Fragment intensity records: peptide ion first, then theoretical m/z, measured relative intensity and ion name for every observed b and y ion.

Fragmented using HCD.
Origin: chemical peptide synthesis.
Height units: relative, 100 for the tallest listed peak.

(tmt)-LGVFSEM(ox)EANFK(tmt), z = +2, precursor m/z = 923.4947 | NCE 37
343.254 [69.0] b1+
376.276 [82.0] y1+
400.276 [85.0] b2+
499.344 [100.0] b3+
523.344 [50.0] y2+
637.387 [47.0] y3+
646.413 [50.0] b4+
708.424 [47.0] y4+
733.445 [35.0] b5+
837.467 [28.0] y5+
862.487 [55.0] b6+
984.502 [4.0] y6+
1009.523 [3.0] b7+
1138.565 [8.0] b8+
1347.645 [4.0] y9+
1503.735 [5.0] y11+

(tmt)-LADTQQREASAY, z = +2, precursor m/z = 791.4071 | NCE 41
182.081 [20.0] y1+
253.118 [8.0] y2+
343.254 [49.0] b1+
414.291 [30.0] b2+
521.796 [11.0] b7++
529.318 [100.0] b3+
586.317 [8.0] b8++
621.836 [3.0] b9++
630.366 [32.0] b4+
665.352 [5.0] b10++
696.331 [8.0] y6+
700.870 [3.0] b11++
758.425 [32.0] b5+
824.390 [5.0] y7+
886.483 [13.0] b6+
952.448 [5.0] y8+
1053.496 [50.0] y9+
1168.523 [7.0] y10+
1239.560 [13.0] y11+

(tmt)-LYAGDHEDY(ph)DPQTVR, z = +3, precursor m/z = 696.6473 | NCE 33
175.119 [20.0] y1+
274.187 [3.0] y2+
343.254 [6.0] b1+
375.235 [6.0] y3+
443.735 [32.0] b6++
503.294 [2.0] y4+
506.318 [4.0] b2+
508.256 [27.0] b7++
565.769 [33.0] b8++
577.355 [4.0] b3+
600.346 [100.0] y5+
634.376 [5.0] b4+
670.269 [12.0] y10++
687.284 [15.0] b9++
727.783 [3.0] y11++
744.798 [88.0] b10++
749.403 [56.0] b5+
756.294 [2.0] y12++
793.324 [2.0] b11++
857.353 [5.0] b12++
873.344 [3.0] y14++
886.462 [5.0] b6+
958.403 [9.0] y7+
1073.430 [20.0] y8+
1202.473 [5.0] y9+
1488.588 [2.0] b10+

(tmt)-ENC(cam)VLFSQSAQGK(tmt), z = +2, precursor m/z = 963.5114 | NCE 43
359.213 [49.0] b1+
376.276 [22.0] y1+
433.297 [54.0] y2+
473.256 [40.0] b2+
561.356 [29.0] y3+
633.286 [100.0] b3+
719.425 [22.0] y5+
732.355 [76.0] b4+
845.439 [59.0] b5+
847.484 [8.0] y6+
934.516 [14.0] y7+
992.507 [17.0] b6+
1079.539 [8.0] b7+
1081.584 [11.0] y8+
1194.668 [7.0] y9+
1207.598 [3.0] b8+

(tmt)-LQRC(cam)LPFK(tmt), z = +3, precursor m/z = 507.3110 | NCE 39
310.702 [41.0] y3++
314.211 [71.0] b3++
343.254 [28.0] b1+
376.276 [66.0] y1+
394.226 [40.0] b4++
450.768 [17.0] b5++
471.313 [22.0] b2+
499.294 [9.0] b6++
523.344 [44.0] y2+
525.310 [3.0] y6++
572.829 [5.0] b7++
589.339 [8.0] y7++
620.397 [100.0] y3+
627.414 [6.0] b3+
733.481 [10.0] y4+
787.445 [1.0] b4+
893.512 [5.0] y5+
900.529 [3.0] b5+
1144.650 [1.0] b7+

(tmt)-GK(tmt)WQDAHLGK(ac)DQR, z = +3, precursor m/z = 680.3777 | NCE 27
175.119 [4.0] y1+
303.178 [98.0] y2+
322.728 [2.0] b2++
415.768 [2.0] b3++
418.204 [2.0] y3+
448.241 [3.0] y7++
479.797 [5.0] b4++
483.759 [8.0] y8++
537.311 [50.0] b5++
572.829 [10.0] b6++
641.359 [21.0] b7++
645.331 [10.0] y5+
697.901 [17.0] b8++
726.412 [2.0] b9++
758.416 [7.0] y6+
811.464 [4.0] b10++
868.978 [100.0] b11++
895.474 [3.0] y7+
933.007 [7.0] b12++
966.512 [15.0] y8+
1073.614 [5.0] b5+

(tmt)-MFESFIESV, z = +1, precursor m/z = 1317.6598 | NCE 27
361.211 [18.0] b1+
508.279 [17.0] b2+
637.322 [47.0] b3+
724.354 [36.0] b4+
871.422 [83.0] b5+
957.456 [2.0] y8+
984.506 [96.0] b6+
1113.549 [100.0] b7+
1200.581 [41.0] b8+

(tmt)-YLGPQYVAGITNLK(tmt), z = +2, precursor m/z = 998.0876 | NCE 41
376.276 [45.0] y1+
393.234 [100.0] b1+
489.360 [19.0] y2+
506.318 [43.0] b2+
563.339 [37.0] b3+
603.403 [13.0] y3+
660.392 [3.0] b4+
704.450 [22.0] y4+
788.450 [31.0] b5+
817.534 [4.0] y5+
874.556 [14.0] y6+
945.593 [14.0] y7+
951.514 [18.0] b6+
1044.661 [5.0] y8+
1050.582 [10.0] b7+
1121.619 [5.0] b8+
1178.641 [6.0] b9+
1207.725 [2.0] y9+
1291.725 [2.0] b10+
1489.858 [1.0] y12+

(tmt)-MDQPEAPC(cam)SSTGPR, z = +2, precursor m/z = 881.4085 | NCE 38
175.119 [5.0] y1+
272.172 [5.0] y2+
329.193 [7.0] y3+
361.211 [19.0] b1+
430.241 [5.0] y4+
476.238 [100.0] b2+
517.273 [3.0] y5+
604.296 [40.0] b3+
701.349 [3.0] b4+
764.336 [2.0] y7+
830.392 [20.0] b5+
861.388 [18.0] y8+
901.429 [21.0] b6+
932.425 [19.0] y9+
1061.468 [4.0] y10+
1158.512 [28.0] b8+
1286.579 [16.0] y12+
1332.576 [1.0] b10+
1401.606 [6.0] y13+

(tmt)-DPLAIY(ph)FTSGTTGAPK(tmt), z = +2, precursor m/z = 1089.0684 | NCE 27
345.197 [100.0] b1+
376.276 [5.0] y1+
442.250 [2.0] b2+
473.328 [91.0] y2+
544.366 [7.0] y3+
555.334 [31.0] b3+
601.387 [15.0] y4+
626.371 [30.0] b4+
702.435 [13.0] y5+
739.455 [22.0] b5+
803.482 [4.0] y6+
860.504 [9.0] y7+
916.974 [14.0] y15++
947.536 [8.0] y8+
982.485 [8.0] b6+
1048.584 [13.0] y9+
1129.553 [7.0] b7+
1195.652 [8.0] y10+
1230.601 [3.0] b8+
1374.654 [2.0] b10+
1438.682 [13.0] y11+
1551.766 [9.0] y12+
1622.803 [9.0] y13+
1633.771 [2.0] b13+
1704.808 [18.0] b14+
1832.940 [21.0] y15+

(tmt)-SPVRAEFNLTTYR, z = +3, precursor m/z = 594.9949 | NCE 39
175.119 [100.0] y1+
317.202 [38.0] b1+
335.216 [24.0] b4++
338.182 [22.0] y2+
414.255 [4.0] b2+
435.256 [28.0] b6++
439.230 [15.0] y3+
508.790 [16.0] b7++
513.323 [24.0] b3+
540.278 [34.0] y4+
565.811 [74.0] b8++
622.353 [29.0] b9++
653.362 [24.0] y5+
672.877 [35.0] b10++
733.891 [29.0] y12++
767.405 [22.0] y6+
804.933 [17.0] b12++
914.473 [29.0] y7+
1043.516 [9.0] y8+
1114.553 [13.0] y9+